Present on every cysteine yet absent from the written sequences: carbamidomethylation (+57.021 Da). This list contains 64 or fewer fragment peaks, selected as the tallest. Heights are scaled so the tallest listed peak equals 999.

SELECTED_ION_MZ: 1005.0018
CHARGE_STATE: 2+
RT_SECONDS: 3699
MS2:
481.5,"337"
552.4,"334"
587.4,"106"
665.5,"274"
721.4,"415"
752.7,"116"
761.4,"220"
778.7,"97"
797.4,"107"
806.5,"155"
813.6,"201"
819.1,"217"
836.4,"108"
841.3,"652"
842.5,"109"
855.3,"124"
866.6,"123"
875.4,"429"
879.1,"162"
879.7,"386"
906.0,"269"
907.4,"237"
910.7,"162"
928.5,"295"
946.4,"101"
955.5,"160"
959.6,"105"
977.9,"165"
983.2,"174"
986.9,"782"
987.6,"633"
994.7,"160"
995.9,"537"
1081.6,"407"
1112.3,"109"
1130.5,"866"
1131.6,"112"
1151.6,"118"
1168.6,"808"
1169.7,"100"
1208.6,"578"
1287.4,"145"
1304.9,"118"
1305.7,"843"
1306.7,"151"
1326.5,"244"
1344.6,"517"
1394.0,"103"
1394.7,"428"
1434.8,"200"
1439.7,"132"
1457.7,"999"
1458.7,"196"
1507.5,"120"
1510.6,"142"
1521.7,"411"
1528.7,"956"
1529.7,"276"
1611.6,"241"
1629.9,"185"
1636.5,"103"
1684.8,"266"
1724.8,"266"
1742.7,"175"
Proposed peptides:
1. VCIDSEHSSDTLLATLNK[Label:13C(6)] (prob. 99%)
Mods: a heavy SILAC label on K18
Formula: C77[13C]6H139N23O32S
Theoretical neutral mass: 2007.9878 Da
Bond coverage: 16 of 17
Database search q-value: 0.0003
Organism: Mus musculus
Precursor neutral mass: 2007.989 Da
Order taken from the database: N17-K18
Peak identities:
- 481.5: y4
- 552.4: y5
- 665.5: y6
- 761.4: y14²⁺ or y7-NH3
- 778.7: y7
- 819.1: y15²⁺
- 841.3: b7
- 842.5: b7 iso1
- 875.4: y16²⁺
- 879.7: y8
- 928.5: b8
- 955.5: y17²⁺
- 994.7: y9
- 995.9: precursor-H2O²⁺
- 1081.6: y10
- 1112.3: b10-H2O
- 1130.5: b10
- 1131.6: b10 iso1
- 1151.6: y11-NH3
- 1168.6: y11
- 1169.7: y11 iso1
- 1305.7: y12
- 1306.7: y12 iso1
- 1326.5: b12-H2O
- 1344.6: b12
- 1434.8: y13
- 1439.7: b13-H2O
- 1457.7: b13
- 1458.7: b13 iso1
- 1510.6: b14-H2O
- 1521.7: y14
- 1528.7: b14
- 1529.7: b14 iso1
- 1611.6: b15-H2O
- 1629.9: b15
- 1724.8: b16-H2O
- 1742.7: b16

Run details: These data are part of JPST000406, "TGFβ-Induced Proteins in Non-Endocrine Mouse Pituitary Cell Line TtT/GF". Species sampled: Mus musculus. Sample conditions: strain: TtT/GF; material: cultured cells; silac mix: vehicle (light) and SB431542 TGFβ receptor I inhibitor (heavy); fraction: fraction 3. The proteins had been digested by trypsin. Spectra from LTQ Orbitrap. Fragment tolerance: 0.5 m/z.